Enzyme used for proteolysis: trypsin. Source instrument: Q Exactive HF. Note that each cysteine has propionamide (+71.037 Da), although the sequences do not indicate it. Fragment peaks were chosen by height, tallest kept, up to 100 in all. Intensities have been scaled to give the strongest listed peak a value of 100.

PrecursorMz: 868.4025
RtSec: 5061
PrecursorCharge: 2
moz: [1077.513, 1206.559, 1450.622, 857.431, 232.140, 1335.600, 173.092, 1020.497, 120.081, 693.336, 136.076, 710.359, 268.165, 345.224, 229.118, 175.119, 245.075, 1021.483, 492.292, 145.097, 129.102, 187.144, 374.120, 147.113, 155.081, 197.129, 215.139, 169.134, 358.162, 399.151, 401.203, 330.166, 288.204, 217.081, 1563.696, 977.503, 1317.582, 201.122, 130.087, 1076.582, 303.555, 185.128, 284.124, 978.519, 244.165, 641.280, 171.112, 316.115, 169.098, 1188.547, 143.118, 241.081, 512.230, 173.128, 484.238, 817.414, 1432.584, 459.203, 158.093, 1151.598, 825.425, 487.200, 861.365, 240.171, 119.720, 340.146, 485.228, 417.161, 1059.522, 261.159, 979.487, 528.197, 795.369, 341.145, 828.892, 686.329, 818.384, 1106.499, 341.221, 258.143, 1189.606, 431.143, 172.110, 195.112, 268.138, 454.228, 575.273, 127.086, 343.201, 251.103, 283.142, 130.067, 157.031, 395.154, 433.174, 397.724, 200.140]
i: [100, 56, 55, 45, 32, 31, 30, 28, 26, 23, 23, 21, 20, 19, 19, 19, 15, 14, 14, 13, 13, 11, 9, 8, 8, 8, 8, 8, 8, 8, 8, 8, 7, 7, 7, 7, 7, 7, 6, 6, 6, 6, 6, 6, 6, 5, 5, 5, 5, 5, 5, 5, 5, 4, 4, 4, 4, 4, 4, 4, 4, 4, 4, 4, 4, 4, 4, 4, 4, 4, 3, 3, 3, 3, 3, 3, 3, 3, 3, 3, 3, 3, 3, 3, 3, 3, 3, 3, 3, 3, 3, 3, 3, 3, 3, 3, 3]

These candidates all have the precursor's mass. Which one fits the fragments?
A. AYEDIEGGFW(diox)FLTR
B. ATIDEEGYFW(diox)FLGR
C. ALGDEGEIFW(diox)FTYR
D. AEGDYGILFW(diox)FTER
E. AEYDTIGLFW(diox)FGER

Selected: B, ATIDEEGYFW(diox)FLGR. Totals of matched b and y ions: 1 for A, 14 for B, 2 for C, 1 for D and 1 for E.

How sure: probable
Peak annotations:
120.08 imm(F)
136.08 imm(Y)
143.12 LG-CO internal
145.10 a2
155.08 b2-H2O
158.09 y1-NH3
171.11 LG internal
173.09 b2
175.12 y1
187.14 TI-CO internal
197.13 TI-H2O internal
201.12 ID-CO internal
215.14 TI internal
217.08 DE-CO internal
229.12 ID internal
232.14 y2
245.08 DE internal
261.16 FL internal
268.17 b3-H2O
316.12 EEG internal
330.17 TID internal
345.22 y3
358.16 IDE internal
374.12 DEE internal
401.20 b4
431.14 DEEG internal
487.20 IDEE internal
492.29 y4
512.23 b5-H2O
641.28 b6-H2O
693.34 y5-NH3
710.36 y5
857.43 y6
861.37 b8-H2O
1020.50 y7
1077.51 y8
1188.55 y9-H2O
1206.56 y9
1317.58 y10-H2O
1335.60 y10
1450.62 y11
1563.70 y12